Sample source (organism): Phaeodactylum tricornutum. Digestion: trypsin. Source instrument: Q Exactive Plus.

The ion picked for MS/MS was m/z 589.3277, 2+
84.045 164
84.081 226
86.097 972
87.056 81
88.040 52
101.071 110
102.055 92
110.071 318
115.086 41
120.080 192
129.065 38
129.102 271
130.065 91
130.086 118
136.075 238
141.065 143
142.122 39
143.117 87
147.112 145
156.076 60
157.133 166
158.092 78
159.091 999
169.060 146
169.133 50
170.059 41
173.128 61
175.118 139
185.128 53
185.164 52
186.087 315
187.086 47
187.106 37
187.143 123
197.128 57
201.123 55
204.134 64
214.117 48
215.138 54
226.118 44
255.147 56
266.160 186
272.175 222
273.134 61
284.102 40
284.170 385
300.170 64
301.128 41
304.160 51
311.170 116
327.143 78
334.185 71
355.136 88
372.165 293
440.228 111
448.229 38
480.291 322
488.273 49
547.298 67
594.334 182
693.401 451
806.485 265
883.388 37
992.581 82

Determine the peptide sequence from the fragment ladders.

Precursor (2+) at m/z 589.3277: neutral mass 1176.641 Da.

y series, C-terminal end first, starting from the mass of water plus a proton (19.018):
y1 147.112: +128.094 = K
y2 284.170: +137.058 = H
y4 480.291: +196.121 = a gap that may be P + V (this step gives no order)
y5 594.334: +114.043 = N
y6 693.401: +99.067 = V
y7 806.485: +113.084 = L/I
From the end of the y ladder to the whole peptide (MH+): 371.16 = a gap, left open

b series (read from the N-terminus; start 1.007, a proton):
b2 186.087: +185.080 = a gap that may be A + N, or G + Q (this step gives no order)
b3 372.165: +186.078 = W

Result: <gap 185.080>WLVN<gap 196.121>HK, incomplete where a mass is shown. Each L may be isoleucine.

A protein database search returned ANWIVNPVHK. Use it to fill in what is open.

- AN: calculated 185.080, observed 185.080
- PV: calculated 196.121, observed 196.121
Whole peptide: calculated 1176.640 Da, measured 1176.641.

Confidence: very high, 99%
Marked peaks:
84.081: imm K-NH3
86.097: imm L/I
87.056: imm N
110.071: imm H
129.102: y1-H2O
130.086: y1-NH3
147.112: y1
158.092: a2
159.091: imm W
169.060: b2-NH3
169.133: PV-CO internal
186.087: b2
197.128: PV internal
214.117: VN internal
266.160: y2-H2O
272.175: WI-CO internal
273.134: NW-CO internal
284.170: y2
300.170: WI internal
301.128: NW internal
311.170: VNP internal
334.185: PVH internal
355.136: b3-NH3
372.165: b3
448.229: NPVH internal
480.291: y4
488.273: y8-NH3^2+
594.334: y5
693.401: y6
806.485: y7